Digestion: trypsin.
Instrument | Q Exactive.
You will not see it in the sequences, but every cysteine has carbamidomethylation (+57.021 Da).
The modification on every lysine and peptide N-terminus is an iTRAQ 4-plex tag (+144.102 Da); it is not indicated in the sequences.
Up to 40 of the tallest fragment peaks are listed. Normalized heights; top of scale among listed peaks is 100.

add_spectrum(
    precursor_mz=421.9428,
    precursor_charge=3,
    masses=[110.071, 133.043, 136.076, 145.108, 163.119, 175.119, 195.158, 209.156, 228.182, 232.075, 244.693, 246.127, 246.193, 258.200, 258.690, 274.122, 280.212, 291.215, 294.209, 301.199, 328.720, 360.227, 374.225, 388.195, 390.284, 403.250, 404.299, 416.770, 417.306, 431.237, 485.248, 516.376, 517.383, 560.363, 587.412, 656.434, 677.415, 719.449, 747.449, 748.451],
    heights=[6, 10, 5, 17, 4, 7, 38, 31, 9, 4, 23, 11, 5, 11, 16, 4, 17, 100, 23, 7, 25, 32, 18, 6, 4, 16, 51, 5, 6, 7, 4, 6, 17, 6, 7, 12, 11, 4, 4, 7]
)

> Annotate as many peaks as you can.
y(1) (291.215) | y(2) (404.299) | y(3) (517.383) | y(4) (677.415) | y(5) (748.451) | b(1) (417.306) | b(1)²⁺ (209.156) | b(2) (516.376) | b(2)²⁺ (258.690) | b(3) (587.412) | b(3)²⁺ (294.209) | b(4) (747.449) | b(4)²⁺ (374.225) | a(4) (719.449) | int AC (232.075) | int CL-CO (246.127) | int CL (274.122) | Imm-C(cam) (133.043) | intact tag (145.108)

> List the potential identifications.
KVACLIK (confidence 0.99)

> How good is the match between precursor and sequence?
That is an error of -3.5 ppm, since the calculated m/z is 421.9443.

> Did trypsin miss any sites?
1 missed: after K1.